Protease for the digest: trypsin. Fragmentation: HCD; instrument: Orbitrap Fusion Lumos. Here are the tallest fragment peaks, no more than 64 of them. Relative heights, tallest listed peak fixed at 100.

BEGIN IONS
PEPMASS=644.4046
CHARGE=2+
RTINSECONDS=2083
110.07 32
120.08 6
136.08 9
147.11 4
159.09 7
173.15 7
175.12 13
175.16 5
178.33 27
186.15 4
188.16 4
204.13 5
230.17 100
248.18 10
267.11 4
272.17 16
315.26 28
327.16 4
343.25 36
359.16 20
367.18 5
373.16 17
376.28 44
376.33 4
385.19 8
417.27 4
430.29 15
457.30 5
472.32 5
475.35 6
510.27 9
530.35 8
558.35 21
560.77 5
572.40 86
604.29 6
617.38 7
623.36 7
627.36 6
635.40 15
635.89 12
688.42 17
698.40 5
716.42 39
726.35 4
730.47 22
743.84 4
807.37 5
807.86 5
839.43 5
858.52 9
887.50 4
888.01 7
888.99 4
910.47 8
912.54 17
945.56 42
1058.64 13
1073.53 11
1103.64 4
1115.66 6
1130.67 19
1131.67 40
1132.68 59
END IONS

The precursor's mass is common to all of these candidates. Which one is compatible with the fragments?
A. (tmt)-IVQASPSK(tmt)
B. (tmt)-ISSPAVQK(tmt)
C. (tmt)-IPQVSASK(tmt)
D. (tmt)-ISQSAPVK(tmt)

Answer: D ((tmt)-ISQSAPVK(tmt)). Matching the b and y ions to the spectrum gives 4 for A, 6 for B, 4 for C and 11 for D.

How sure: 0.99
Fragment assignments:
230.17 whole tag
315.26 a1+
343.25 b1+
376.28 y1+
430.29 b2+
475.35 y2+
530.35 a3+
558.35 b3+
572.40 y3+
627.36 b4-H2O+
635.40 prec-H2O++
635.89 prec-NH3++
688.42 a5+
698.40 b5-H2O+
716.42 b5+
730.47 y5+
858.52 y6+
912.54 b7+
945.56 y7+